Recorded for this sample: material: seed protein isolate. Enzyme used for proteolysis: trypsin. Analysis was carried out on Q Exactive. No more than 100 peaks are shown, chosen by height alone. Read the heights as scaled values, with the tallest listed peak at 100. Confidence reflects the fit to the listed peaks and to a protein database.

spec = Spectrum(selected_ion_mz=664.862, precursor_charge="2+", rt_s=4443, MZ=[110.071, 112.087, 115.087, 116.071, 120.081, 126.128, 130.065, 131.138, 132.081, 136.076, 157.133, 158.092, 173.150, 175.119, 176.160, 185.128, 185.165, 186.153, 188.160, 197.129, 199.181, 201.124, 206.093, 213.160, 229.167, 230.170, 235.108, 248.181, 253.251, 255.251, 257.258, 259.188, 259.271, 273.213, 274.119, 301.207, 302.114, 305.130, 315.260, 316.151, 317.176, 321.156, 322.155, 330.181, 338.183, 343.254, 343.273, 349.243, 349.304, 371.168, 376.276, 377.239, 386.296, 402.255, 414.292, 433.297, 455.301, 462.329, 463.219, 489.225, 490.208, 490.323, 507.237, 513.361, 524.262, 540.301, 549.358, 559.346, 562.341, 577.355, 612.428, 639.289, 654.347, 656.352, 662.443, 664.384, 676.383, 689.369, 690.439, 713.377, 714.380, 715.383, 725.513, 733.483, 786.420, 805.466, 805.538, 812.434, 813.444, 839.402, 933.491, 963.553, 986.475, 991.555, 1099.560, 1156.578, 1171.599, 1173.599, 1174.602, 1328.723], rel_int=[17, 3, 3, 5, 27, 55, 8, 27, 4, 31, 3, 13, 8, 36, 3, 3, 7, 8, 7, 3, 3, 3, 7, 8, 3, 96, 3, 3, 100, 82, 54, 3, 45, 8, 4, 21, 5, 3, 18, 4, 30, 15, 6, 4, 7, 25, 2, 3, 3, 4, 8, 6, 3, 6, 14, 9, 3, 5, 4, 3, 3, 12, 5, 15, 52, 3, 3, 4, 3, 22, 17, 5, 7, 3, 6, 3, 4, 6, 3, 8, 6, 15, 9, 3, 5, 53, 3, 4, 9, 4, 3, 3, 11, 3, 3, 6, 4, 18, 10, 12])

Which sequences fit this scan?
  [TMT6plex]-LFSIDWYR | 99%

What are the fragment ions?
Imm-R-NH3 112.087
Imm-F 120.081
reporter ion 126.128
reporter ion 131.138
Imm-Y 136.076
y1-NH3 158.092
y1 175.119
cleaved tag 230.170
a1 315.260
int. SID 316.151
y2-NH3 321.156
y2 338.183
b1 343.254
a2 462.329
int. FSID 463.219
b2 490.323
y3-NH3 507.237
y3 524.262
a3 549.358
b3-H2O 559.346
b3 577.355
y4 639.289
parent-NH3++ 656.352
a4 662.443
b4 690.439
b5 805.466
y6 839.402
y7 986.475
parent 1328.723

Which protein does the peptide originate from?
Phosphoenolpyruvate carboxylase (P51062, Pisum sativum), residues 576 to 583; the same sequence is also encoded elsewhere (other genes: 7).

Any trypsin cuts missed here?
The peptide contains none.